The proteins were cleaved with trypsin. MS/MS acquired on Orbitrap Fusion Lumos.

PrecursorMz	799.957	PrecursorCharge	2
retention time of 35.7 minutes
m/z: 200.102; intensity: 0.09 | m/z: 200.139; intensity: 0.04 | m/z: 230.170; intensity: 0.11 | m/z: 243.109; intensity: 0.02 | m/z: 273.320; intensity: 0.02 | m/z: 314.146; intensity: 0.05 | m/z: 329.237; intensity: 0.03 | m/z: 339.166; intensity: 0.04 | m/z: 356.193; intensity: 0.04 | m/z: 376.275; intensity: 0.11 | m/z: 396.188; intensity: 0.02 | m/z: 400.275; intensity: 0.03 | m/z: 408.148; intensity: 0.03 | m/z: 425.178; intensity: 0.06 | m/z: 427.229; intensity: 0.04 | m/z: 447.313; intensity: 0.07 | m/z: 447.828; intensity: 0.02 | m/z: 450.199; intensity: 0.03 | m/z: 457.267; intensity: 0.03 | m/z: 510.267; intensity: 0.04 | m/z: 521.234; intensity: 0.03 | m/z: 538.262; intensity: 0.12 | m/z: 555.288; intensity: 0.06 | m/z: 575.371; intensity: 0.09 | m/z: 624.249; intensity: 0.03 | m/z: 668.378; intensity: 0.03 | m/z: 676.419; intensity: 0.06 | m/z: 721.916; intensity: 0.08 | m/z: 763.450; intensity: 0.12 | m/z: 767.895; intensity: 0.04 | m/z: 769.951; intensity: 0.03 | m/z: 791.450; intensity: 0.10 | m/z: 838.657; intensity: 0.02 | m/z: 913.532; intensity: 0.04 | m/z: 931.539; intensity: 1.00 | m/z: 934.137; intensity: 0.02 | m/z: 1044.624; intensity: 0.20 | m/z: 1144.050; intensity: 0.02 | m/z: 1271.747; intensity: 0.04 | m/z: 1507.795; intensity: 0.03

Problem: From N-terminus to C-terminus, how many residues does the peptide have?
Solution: 15 amino acid residues.

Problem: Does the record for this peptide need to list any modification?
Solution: Yes, the following: a TMT 6/10/11-plex tag on K15.

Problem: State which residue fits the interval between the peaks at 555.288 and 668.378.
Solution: Gap of 113.090 observed, consistent with residue mass 113.084 for leucine or isoleucine (L/I).

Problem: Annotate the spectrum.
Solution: 376.275 -> y1 +K(+229.16); 447.313 -> y2 +A; 575.371 -> y4 +GA; 676.419 -> y5 +T; 763.450 -> y6 +S; 931.539 -> y8 +PA; 1044.624 -> y9 +I; 1271.747 -> y11 +NI; 200.102 -> b3 +GAA; 555.288 -> b6 +QNI; 668.378 -> b7 +I; 913.532 -> y8-H2O; 457.267 -> y8-H2O²⁺; 425.178 -> b5-NH3; 538.262 -> b6-NH3; 791.450 -> p-NH3²⁺; 243.109 -> int. QN; 314.146 -> int. AQN; 356.193 -> int. QNI; 427.229 -> int. AQNI; 230.170 -> cleaved tag

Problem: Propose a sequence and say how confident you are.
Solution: GAAQNIIPASTGAAK(+229.16) (confidence 99%)

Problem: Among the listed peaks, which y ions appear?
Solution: y1, y2, y4, y5, y6, y8, y9 and y11.

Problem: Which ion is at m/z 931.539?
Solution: What appears at m/z 931.539 is y8, namely the last 8 residues (PASTGAAK), charge 1+.